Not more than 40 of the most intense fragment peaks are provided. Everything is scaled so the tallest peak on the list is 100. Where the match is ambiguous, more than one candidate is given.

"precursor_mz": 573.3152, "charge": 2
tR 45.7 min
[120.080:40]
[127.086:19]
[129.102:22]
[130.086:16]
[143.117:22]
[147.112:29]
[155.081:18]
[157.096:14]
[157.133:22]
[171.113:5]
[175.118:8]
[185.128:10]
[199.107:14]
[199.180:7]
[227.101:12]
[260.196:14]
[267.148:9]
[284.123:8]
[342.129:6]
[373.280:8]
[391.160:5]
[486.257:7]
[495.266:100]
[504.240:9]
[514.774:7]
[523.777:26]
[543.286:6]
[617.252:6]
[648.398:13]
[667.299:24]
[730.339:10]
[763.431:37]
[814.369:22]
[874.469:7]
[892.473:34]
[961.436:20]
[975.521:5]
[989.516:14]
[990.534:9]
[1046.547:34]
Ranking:
1) VGPEDFQLLK, probability 99%
Mods: none
Chemical formula: C53H84N12O16
Calculated monoisotopic mass: 1144.6128 Da
Precursor error: +2.6 ppm
Cleavages seen: 7 of 9
From protein: Ribosomal protein S6 kinase beta (rsks-1, Q9NAH6)
Order not fixed by the main ion series: D5-Q7
Fragment ions: {"120.080": "immonium F", "127.086": "int GP-CO", "129.102": "a2", "130.086": "y1-NH3", "147.112": "y1", "155.081": "int GP", "157.096": "b2", "199.107": "int PE-CO", "227.101": "int PE", "260.196": "y2", "284.123": "int GPE", "342.129": "int PED", "373.280": "y3", "391.160": "int DFQ", "486.257": "y8-H2O++", "495.266": "y8++", "504.240": "int DFQL", "514.774": "y9-H2O++", "523.777": "y9++", "617.252": "int PEDFQ", "730.339": "int PEDFQL", "763.431": "y6", "874.469": "y7-H2O", "892.473": "y7", "1046.547": "y9"}

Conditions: Source species: Caenorhabditis elegans. Conditions of this sample: material: embryos; treatment: heat stress (26 °C); extract: GFP-Trap immunoprecipitation. enzyme=trypsin. The fragmentation method was HCD, and the measurements were made on Orbitrap Exploris 480.